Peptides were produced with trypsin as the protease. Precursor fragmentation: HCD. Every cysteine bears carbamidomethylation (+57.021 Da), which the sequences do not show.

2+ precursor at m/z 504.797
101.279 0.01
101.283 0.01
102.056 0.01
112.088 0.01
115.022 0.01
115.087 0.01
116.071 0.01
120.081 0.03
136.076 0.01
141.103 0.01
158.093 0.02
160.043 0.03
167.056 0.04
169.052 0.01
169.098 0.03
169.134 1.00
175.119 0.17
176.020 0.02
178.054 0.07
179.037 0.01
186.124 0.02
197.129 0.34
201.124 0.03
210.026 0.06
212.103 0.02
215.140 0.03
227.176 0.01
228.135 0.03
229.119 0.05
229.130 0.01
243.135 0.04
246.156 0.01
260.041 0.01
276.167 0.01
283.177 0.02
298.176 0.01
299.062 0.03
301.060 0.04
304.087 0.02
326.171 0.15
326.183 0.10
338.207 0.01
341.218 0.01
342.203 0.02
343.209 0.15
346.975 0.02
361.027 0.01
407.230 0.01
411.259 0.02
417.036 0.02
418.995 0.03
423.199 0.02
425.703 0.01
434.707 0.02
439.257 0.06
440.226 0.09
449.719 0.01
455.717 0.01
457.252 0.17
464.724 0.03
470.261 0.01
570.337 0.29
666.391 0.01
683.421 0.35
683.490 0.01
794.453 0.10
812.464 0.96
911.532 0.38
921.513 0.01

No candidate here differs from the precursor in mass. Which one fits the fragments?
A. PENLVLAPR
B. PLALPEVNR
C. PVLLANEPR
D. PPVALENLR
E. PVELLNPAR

Answer: E

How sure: 0.99
What each peak is:
175.119: y1+
246.156: y2+
343.209: y3+
457.252: y4+
229.130: y4++
570.337: y5+
683.421: y6+
812.464: y7+
911.532: y8+
197.129: b2+
326.171: b3+
439.257: b4+
158.093: y1-NH3+
326.183: y3-NH3+
440.226: y4-NH3+
794.453: y7-H2O+
169.134: a2+
298.176: a3+
411.259: a4+
141.103: internal PA-CO
169.098: internal PA
201.124: internal VE-CO
212.103: internal NP
215.140: internal EL-CO
227.176: internal LL
228.135: internal LN
229.119: internal VE
243.135: internal EL
341.218: internal LLN
342.203: internal VEL
470.261: internal ELLN
102.056: Imm-E
112.088: Imm-R-NH3